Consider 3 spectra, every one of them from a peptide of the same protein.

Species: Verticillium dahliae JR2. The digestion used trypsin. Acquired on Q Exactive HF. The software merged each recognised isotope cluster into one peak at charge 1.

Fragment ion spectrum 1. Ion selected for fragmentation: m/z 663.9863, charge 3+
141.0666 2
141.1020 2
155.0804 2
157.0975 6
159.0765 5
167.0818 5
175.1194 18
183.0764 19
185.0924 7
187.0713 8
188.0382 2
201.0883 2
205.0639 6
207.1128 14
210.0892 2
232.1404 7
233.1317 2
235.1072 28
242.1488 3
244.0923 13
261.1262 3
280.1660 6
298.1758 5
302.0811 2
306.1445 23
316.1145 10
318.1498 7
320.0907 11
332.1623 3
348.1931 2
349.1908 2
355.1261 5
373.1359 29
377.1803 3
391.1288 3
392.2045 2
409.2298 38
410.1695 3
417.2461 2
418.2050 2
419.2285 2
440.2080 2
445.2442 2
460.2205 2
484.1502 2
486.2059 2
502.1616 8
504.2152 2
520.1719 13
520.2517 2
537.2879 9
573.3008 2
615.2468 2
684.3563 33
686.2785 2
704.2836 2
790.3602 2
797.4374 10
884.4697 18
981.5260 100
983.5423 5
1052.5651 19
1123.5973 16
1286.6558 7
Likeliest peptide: [+42.0106]-SADGM[+15.9949]LAYAAPSLFQPHR
ID confidence: confident, 99%
Matched peaks: internal-PS-CO (157.0975), internal-AD-CO (159.0765), internal-PS-H2O (167.0818), y1 (175.1194), b2-H2O (183.0764), internal-PS (185.0924), internal-AD (187.0713), b2 (201.0883), internal-GM[+15.9949] (205.0639), internal-AY-CO (207.1128), internal-M[+15.9949]L-CO (233.1317), internal-AY (235.1072), internal-ADG (244.0923), internal-M[+15.9949]L (261.1262), internal-PSL-H2O (280.1660), internal-PSL (298.1758), internal-AYA (306.1445), b3 (316.1145), internal-GM[+15.9949]L (318.1498), internal-DGM[+15.9949] (320.0907), internal-M[+15.9949]LA (332.1623), internal-LAY (348.1931), b4-H2O (355.1261), b4 (373.1359), internal-AYAA (377.1803), internal-ADGM[+15.9949] (391.1288), y3-NH3 (392.2045), y3 (409.2298), internal-LAYA (419.2285), internal-PSLF (445.2442), b5-H2O (502.1616), b5 (520.1719), y4 (537.2879), internal-PSLFQ (573.3008), b6-H2O (615.2468), y5 (684.3563), b7-H2O (686.2785), b7 (704.2836), y6 (797.4374), y7 (884.4697), y8 (981.5260), y9 (1052.5651), y10 (1123.5973), y11 (1286.6558)

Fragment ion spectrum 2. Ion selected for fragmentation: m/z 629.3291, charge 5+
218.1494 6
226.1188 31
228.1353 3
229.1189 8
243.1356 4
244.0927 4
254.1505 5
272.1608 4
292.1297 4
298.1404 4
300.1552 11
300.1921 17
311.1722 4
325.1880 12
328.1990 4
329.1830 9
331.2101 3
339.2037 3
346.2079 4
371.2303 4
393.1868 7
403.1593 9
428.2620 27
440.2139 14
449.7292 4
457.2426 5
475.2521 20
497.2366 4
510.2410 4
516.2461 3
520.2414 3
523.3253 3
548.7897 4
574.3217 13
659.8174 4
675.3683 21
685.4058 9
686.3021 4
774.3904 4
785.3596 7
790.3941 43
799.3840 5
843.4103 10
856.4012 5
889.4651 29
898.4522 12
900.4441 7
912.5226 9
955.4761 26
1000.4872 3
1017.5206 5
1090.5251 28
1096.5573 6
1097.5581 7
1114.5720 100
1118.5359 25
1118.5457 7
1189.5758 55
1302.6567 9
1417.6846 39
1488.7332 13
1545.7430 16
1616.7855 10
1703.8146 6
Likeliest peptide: VPGHDHAAIGYALDAGASIVIPQVDTVEQAK
ID confidence: confident, 99%
Matched peaks: y2 (218.1494), internal-PQ (226.1188), internal-QV (228.1353), internal-LD (229.1189), internal-DAG (244.0927), b3 (254.1505), internal-ASI (272.1608), internal-GYA (292.1297), b9+++ (300.1552), internal-SIV (300.1921), internal-PQV (325.1880), y3-H2O (328.1990), y3-NH3 (329.1830), internal-IPQ (339.2037), y3 (346.2079), internal-ASIV (371.2303), b8++ (393.1868), internal-PQVD (440.2139), b9++ (449.7292), y4-H2O (457.2426), y4 (475.2521), y10-H2O++ (548.7897), y5 (574.3217), y6 (675.3683), y7 (790.3941), b18-H2O++ (843.4103), y8 (889.4651), b9 (898.4522), b10 (955.4761), y9-NH3 (1000.4872), y9 (1017.5206), y10-H2O (1096.5573), y10-NH3 (1097.5581), y10 (1114.5720), b11 (1118.5359), b12 (1189.5758), b13 (1302.6567), b14 (1417.6846), b15 (1488.7332), b16 (1545.7430), b17 (1616.7855), b18 (1703.8146)

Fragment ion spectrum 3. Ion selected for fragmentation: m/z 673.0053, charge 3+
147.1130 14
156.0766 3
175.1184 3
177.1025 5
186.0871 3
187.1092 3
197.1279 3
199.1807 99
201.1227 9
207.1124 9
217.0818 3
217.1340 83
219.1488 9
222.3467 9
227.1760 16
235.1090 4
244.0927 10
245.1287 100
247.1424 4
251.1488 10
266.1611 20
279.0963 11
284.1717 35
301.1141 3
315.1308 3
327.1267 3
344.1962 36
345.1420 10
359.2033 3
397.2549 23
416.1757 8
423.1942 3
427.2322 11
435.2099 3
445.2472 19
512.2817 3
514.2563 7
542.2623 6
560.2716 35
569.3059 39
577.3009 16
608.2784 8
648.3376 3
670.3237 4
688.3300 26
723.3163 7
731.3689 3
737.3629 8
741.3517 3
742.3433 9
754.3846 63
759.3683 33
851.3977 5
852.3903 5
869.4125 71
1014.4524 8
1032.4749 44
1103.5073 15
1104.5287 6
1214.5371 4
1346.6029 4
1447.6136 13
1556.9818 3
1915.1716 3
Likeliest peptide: LIPFVTDQAYDGQGDIHK
ID confidence: confident, 99%
Matched peaks: y1 (147.1130), internal-GQ (186.0871), a2 (199.1807), internal-VT (201.1227), internal-AY-CO (207.1124), internal-TD (217.0818), internal-PF-CO (217.1340), internal-FV-CO (219.1488), b2 (227.1760), internal-AY (235.1090), internal-DQ (244.0927), internal-PF (245.1287), internal-FV (247.1424), internal-IH (251.1488), y2-H2O (266.1611), internal-YD (279.0963), y2 (284.1717), internal-DGQ (301.1141), internal-DQA (315.1308), internal-PFV (344.1962), internal-TDQ (345.1420), y3 (397.2549), internal-TDQA (416.1757), y8++ (435.2099), internal-PFVT (445.2472), y4 (512.2817), internal-PFVTD (560.2716), y5 (569.3059), internal-PFVTDQ (688.3300), y7-NH3 (737.3629), y7 (754.3846), y8-H2O (851.3977), y8-NH3 (852.3903), y8 (869.4125), y9 (1032.4749), y10 (1103.5073), y11-NH3 (1214.5371), y12 (1346.6029)

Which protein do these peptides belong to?
HpcH/HpaI aldolase/citrate lyase domain-containing protein (BJF96_g15, A0A2J8CHM9).

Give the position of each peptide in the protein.
SADGMLAYAAPSLFQPHR (2-19), VPGHDHAAIGYALDAGASIVIPQVDTVEQAK (94-124), LIPFVTDQAYDGQGDIHK (147-164).

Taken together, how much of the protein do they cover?
20% of the protein: 67 of 331 residues.